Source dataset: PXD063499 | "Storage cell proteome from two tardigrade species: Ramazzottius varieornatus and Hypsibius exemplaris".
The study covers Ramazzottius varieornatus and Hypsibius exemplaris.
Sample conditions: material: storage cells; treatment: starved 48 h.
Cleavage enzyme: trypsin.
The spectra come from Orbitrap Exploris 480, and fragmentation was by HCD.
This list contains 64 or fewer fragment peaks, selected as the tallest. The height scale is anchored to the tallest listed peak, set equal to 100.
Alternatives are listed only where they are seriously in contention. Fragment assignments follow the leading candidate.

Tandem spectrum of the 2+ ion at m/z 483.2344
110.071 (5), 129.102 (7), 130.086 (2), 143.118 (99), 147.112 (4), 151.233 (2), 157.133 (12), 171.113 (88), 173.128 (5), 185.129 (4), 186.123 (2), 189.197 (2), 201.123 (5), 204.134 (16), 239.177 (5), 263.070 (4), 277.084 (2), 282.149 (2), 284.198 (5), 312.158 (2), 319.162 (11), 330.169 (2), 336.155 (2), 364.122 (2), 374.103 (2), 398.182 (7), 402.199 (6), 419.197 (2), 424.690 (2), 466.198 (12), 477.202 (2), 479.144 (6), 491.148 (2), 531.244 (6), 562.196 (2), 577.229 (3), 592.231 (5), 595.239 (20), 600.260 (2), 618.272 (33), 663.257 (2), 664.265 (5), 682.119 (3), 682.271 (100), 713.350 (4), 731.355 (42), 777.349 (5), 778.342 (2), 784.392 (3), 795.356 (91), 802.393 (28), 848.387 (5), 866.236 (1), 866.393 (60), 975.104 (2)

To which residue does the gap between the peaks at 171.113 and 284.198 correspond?
With a residue mass of 113.084, leucine or isoleucine (L/I) matches the gap of 113.085.

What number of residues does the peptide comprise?
It has 9 residues.

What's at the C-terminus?
Lysine (K).

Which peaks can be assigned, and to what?
ion	m/z
y1-H2O	129.102
y1-NH3	130.086
a2	143.118
y1	147.112
internal AL-CO	157.133
b2	171.113
internal LS-CO	173.128
internal AL	185.129
y2-H2O	186.123
internal LS	201.123
y2	204.134
internal M[Oxidation]D	263.070
internal EM[Oxidation]	277.084
b3	284.198
y3	319.162
y7^2+	398.182
y4-CH4SO	402.199
y8-H2O^2+	424.690
y4	466.198
internal LSEM[Oxidation]	477.202
internal SEM[Oxidation]D	479.144
y5-CH4SO	531.244
y5-H2O	577.229
y5	595.239
y6-CH4SO	618.272
y6-H2O	664.265
y6	682.271
y7-CH4SO	731.355
y7-H2O	777.349
y7	795.356
y8-CH4SO	802.393
y8-H2O	848.387
y8	866.393

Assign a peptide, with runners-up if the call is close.
1. VALSEM[Oxidation]DGK, near certain

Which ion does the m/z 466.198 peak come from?
What appears at m/z 466.198 is y4, namely the last 4 residues (MDGK), charge 1+.